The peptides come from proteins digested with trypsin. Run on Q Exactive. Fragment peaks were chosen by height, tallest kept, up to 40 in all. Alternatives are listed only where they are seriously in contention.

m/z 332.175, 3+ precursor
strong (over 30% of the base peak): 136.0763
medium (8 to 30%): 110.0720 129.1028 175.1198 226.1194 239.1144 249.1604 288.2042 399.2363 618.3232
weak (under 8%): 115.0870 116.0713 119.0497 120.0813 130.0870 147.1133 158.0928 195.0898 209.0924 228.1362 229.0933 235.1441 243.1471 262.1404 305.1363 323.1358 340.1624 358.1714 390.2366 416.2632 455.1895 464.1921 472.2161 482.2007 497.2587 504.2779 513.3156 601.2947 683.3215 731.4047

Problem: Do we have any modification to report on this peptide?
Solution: No modifications to list.

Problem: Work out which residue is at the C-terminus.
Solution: Residue: arginine (R).

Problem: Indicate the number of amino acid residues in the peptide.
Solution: 8 amino acid residues.

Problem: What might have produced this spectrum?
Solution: HTQDPQLR [99%]

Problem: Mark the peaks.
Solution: y1 at 175.1198; y2 at 288.2042; y3 at 416.2632; y4 at 513.3156; b2 at 239.1144; b4 at 482.2007; y1-NH3 at 158.0928; y3-NH3 at 399.2363; b4-H2O at 464.1921; H immonium at 110.0720

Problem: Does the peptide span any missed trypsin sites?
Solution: Missed cleavages: none.

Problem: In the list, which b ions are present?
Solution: b2 and b4.

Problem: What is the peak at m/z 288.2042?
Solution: m/z 288.2042, ion y2, the last 2 residues (LR), charge 1+.